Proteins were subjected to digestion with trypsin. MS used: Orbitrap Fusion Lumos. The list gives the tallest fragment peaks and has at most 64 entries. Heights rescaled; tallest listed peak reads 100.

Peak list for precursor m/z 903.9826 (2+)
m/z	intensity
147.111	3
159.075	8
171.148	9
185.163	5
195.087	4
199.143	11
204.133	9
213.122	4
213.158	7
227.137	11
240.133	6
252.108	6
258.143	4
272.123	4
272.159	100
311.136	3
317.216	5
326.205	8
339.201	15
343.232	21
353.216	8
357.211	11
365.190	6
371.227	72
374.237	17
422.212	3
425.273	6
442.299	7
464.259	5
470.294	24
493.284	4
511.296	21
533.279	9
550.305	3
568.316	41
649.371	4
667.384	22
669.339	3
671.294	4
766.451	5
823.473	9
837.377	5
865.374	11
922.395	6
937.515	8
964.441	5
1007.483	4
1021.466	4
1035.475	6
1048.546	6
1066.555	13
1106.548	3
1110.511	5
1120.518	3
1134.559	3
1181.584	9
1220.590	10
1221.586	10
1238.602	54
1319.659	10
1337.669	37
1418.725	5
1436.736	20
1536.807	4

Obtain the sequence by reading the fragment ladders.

Precursor m/z = 903.9826, charge = 2+, neutral mass = 1805.951 Da.

y fragments, read from the C-terminus, starting with one water and one proton (19.018):
y1 147.111: +128.093 = K
y2 204.133: +57.022 = G
y3 317.216: +113.083 = L/I
y4 374.237: +57.021 = G
y5 511.296: +137.059 = H
y6 568.316: +57.020 = G
y7 667.384: +99.068 = V
y8 766.451: +99.067 = V
y9 823.473: +57.022 = G
y10 937.515: +114.042 = N
y11 1066.555: +129.040 = E
y12 1181.584: +115.029 = D
y13 1238.602: +57.018 = G
y14 1337.669: +99.067 = V
y15 1436.736: +99.067 = V
Intact peptide (MH+) less the final y ion: 370.22 = residues not identified by this step

Reading the b ions from the N-terminus, with a proton (1.007) as the start:
b2 159.075: +158.068 = possibly A + S, or G + T (order not shown)
b3 272.159: +113.084 = L/I
b4 371.227: +99.068 = V
b5 470.294: +99.067 = V

Result: {158.068}LVVVGDENGVVGHGLGK, incomplete where a mass is shown. Read L as L or I.

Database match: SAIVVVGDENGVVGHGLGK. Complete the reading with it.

The gap of 158.068 is SA, calculated 158.069.
Whole peptide: calculated 1805.964 Da, measured 1805.951.

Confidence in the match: confident, 99%
Peak labels: y1+ at 147.111; y2+ at 204.133; y3+ at 317.216; y4+ at 374.237; y5+ at 511.296; y6+ at 568.316; y7+ at 667.384; y8+ at 766.451; y9+ at 823.473; y10+ at 937.515; y11+ at 1066.555; y12+ at 1181.584; y13+ at 1238.602; y14+ at 1337.669; y14++ at 669.339; y15+ at 1436.736; b2+ at 159.075; b3+ at 272.159; b4+ at 371.227; b5+ at 470.294; y4-NH3+ at 357.211; y11-H2O+ at 1048.546; y13-H2O+ at 1220.590; y13-NH3+ at 1221.586; y14-H2O+ at 1319.659; y15-H2O+ at 1418.725; b4-H2O+ at 353.216; a4+ at 343.232; a5+ at 442.299; internal-VV-CO at 171.148; internal-IV-CO at 185.163; internal-GH at 195.087; internal-VV at 199.143; internal-IV at 213.158; internal-GHG at 252.108; internal-VGD at 272.123; internal-GHGL at 365.190